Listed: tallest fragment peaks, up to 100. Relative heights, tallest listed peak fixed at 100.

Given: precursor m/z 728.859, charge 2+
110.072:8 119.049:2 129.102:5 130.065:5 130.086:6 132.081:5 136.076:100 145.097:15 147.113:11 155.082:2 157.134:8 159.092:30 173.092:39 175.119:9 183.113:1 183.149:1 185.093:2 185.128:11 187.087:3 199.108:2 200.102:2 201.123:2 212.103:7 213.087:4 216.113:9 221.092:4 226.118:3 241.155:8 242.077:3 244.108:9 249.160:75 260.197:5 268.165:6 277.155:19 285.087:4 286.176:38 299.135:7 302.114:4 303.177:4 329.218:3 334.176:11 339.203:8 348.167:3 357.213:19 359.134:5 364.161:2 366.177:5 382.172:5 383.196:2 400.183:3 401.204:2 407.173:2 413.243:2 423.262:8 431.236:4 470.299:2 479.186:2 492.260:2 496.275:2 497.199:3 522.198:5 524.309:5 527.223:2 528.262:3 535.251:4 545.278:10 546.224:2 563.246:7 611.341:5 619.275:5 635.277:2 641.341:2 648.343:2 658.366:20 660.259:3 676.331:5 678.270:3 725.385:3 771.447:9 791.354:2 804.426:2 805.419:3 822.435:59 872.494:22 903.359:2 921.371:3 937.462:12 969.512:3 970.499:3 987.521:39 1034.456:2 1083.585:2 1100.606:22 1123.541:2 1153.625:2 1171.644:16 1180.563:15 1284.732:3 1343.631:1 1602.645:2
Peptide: LYGWDPNSTYIK (very high)
Chemical formula: C69H97N15O20
Theoretical neutral mass: 1455.7034 Da
Annotated peaks: 147.113: y1, 260.197: y2, 423.262: y3, 524.309: y4, 611.341: y5, 725.385: y6, 822.435: y7, 937.462: y8, 1123.541: y9, 1180.563: y10, 1343.631: y11, 277.155: b2, 334.176: b3, 635.277: b5, 1034.456: b9, 129.102: y1-H2O, 130.086: y1-NH3, 804.426: y7-H2O, 249.160: a2, 185.093: internal DP-CO, 212.103: internal PN, 213.087: internal DP, 216.113: internal GW-CO, 221.092: internal YG, 244.108: internal GW, 299.135: internal PNS, 302.114: internal WD, 359.134: internal GWD, 400.183: internal PNST, 407.173: internal YGW, 522.198: internal YGWD, 563.246: internal PNSTY, 676.331: internal PNSTYI, 136.076: immonium Y, 159.092: immonium W

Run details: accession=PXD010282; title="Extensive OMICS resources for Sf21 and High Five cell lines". The study covers Spodoptera frugiperda and Trichoplusia ni. The sample: strain: Sf21; material: cells; extract: tryptic peptides, high pH reversed-phase prefractionated; method: MaxQuant Andromeda peak list, HCD FTMS. The protease used was trypsin. Where isotope peaks gave a fragment's charge, it was converted to its singly charged m/z.